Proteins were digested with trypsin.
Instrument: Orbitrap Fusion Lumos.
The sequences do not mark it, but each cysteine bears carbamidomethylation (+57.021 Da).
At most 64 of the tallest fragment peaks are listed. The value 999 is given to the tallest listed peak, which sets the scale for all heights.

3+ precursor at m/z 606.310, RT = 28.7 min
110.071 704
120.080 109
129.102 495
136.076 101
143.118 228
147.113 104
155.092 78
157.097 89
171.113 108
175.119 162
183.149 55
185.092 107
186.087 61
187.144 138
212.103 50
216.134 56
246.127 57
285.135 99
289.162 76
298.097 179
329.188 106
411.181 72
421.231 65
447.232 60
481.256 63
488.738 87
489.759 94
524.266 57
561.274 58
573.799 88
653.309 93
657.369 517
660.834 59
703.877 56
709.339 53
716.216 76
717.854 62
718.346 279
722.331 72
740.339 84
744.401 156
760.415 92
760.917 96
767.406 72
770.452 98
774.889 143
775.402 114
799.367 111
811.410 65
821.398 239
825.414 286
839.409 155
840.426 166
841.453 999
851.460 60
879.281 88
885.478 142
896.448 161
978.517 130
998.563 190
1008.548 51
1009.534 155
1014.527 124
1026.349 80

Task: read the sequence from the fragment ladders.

At charge 3+, a precursor m/z of 606.310 gives a neutral mass of 1815.908 Da.

y series (read from the C-terminus; start 19.018, water plus a proton):
y1 175.119: +156.101 = R
y2 289.162: +114.043 = N
y4 447.232: +158.070 = a gap (could be A + S, or G + T, in either order)
y6 657.369: +210.137 = a gap (could be L/I + P, in either order)
y7 744.401: +87.032 = S
y8 841.453: +97.052 = P
y9 978.517: +137.064 = H
MH+ minus the last y ion: 838.40 = a gap (residues unknown)

The b series is read from the N-terminus and starts from a proton (1.007):
b2 298.097: +297.090 = a gap (could be C(+57.02) + H, in either order)
b3 411.181: +113.084 = L/I
b4 524.266: +113.085 = L/I
b5 653.309: +129.043 = E
b6 740.339: +87.030 = S
b7 839.409: +99.070 = V

That gives [297.090]LLESVHPS[210.137][158.070]NR; these steps do not settle the rest. Each L may be isoleucine.

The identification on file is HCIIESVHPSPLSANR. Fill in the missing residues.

HC(+57.02) accounts for the 297.090 gap (calc. 297.090).
PL accounts for the 210.137 gap (calc. 210.137).
SA accounts for the 158.070 gap (calc. 158.069).
Whole peptide: calculated 1815.905 Da, measured 1815.908.

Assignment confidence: 0.99
Fragment assignments: 110.071 = imm H | 157.097 = int PS-CO | 175.119 = y1+ | 185.092 = int PS | 186.087 = int AN | 289.162 = y2+ | 298.097 = b2+ | 329.188 = y6++ | 411.181 = b3+ | 421.231 = y8++ | 447.232 = y4+ | 488.738 = b8++ | 489.759 = y9++ | 524.266 = b4+ | 573.799 = y11-H2O++ | 653.309 = b5+ | 657.369 = y6+ | 703.877 = y13++ | 722.331 = b6-H2O+ | 740.339 = b6+ | 744.401 = y7+ | 760.415 = y14++ | 760.917 = y14++ iso1 | 811.410 = a7+ | 821.398 = b7-H2O+ | 839.409 = b7+ | 840.426 = y15++ | 841.453 = y8+ | 978.517 = y9+